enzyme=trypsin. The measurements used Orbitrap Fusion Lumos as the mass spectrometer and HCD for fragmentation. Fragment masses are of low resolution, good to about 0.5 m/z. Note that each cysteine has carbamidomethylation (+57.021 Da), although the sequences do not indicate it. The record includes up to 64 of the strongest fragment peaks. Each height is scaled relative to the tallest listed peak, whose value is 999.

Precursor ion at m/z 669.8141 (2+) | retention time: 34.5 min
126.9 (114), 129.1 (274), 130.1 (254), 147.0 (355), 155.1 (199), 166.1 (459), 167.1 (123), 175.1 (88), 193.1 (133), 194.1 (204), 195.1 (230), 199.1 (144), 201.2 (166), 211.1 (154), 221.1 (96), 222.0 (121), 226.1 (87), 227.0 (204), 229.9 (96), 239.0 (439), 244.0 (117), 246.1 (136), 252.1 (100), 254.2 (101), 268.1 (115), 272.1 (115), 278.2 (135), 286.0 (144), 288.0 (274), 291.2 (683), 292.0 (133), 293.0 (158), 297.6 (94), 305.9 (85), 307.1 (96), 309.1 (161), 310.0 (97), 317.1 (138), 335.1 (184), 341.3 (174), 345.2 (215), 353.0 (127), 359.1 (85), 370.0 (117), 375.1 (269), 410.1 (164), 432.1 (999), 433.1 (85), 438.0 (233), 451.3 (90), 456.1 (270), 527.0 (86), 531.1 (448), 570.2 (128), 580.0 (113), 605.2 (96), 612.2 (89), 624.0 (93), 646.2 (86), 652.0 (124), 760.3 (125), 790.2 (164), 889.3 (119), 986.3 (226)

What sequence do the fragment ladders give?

The neutral mass of the precursor (m/z 669.8141, 2+) is 1337.614 Da.

Beginning at water plus a proton (19.018), read the y ions from the C-terminus:
y1 147.0: +128.0 = K/Q
y2 278.2: +131.2 = M
y3 375.1: +96.9 = P
y4 432.1: +57.0 = G
y5 531.1: +99.0 = V
y6 646.2: +115.1 = D
y 760.3: +114.1 = a gap consistent with N, or G + G
y 889.3: +129.0 = E
y 986.3: +97.0 = P
MH+ exceeds the last y ion by 352.3, corresponding to an unresolved gap

b ions read from the N-terminal end; the starting point is a proton (1.007):
b2 239.0: +238.0 = a gap consistent with H + T
b3 353.0: +114.0 = N

Sequence with mass gaps: [238.0 Da]NPE[114.1 Da]DVGPM(K/Q).

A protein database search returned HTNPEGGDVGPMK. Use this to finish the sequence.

238.0 = HT (calculated 238.107)
114.1 = GG (calculated 114.043)
The whole peptide comes to 1337.603 Da, against 1337.614 measured.

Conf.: 99%
Fragment ions: y1 at 147.0, y2 at 278.2, y3 at 375.1, y4 at 432.1, y5 at 531.1, y6 at 646.2, y8 at 760.3, y9 at 889.3, y10 at 986.3, b2 at 239.0, b3 at 353.0, b2-H2O at 221.1, b3-H2O at 335.1, b8-H2O at 790.2, a2 at 211.1